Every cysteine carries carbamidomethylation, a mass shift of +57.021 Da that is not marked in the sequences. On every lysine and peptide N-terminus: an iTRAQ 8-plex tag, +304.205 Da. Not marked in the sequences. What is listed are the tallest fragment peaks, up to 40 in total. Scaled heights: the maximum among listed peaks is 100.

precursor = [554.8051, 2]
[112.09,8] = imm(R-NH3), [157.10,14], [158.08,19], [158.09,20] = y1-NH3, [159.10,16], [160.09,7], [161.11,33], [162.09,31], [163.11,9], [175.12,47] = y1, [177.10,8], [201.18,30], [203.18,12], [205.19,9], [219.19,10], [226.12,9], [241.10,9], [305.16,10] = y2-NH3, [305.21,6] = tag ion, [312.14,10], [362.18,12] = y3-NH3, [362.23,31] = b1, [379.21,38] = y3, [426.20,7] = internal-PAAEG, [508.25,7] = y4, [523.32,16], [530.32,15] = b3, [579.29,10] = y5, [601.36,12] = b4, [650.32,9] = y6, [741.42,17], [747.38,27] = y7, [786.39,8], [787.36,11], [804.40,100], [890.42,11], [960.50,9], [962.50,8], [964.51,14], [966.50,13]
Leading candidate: GPAAEGFR - secure, 99%
Molecular formula: C42[13C]7H77N14[15N]O14 | Theoretical neutral mass: 1107.5980 Da | Precursor mass error: -2.1 ppm | Matched intensity: 37% | Protein match: Uncharacterized protein (PHATRDRAFT_44659, B7FUU4) | Position in protein: 101-108 | Species: Phaeodactylum tricornutum | Measured neutral mass: 1107.596 Da | Stretches of unproven order: G6-F7

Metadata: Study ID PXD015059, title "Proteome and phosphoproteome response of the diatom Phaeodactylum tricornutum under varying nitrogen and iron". The material is from Phaeodactylum tricornutum. Sample conditions: material: cells. The peptides come from proteins digested with trypsin. Spectra were acquired on LTQ Orbitrap Velos.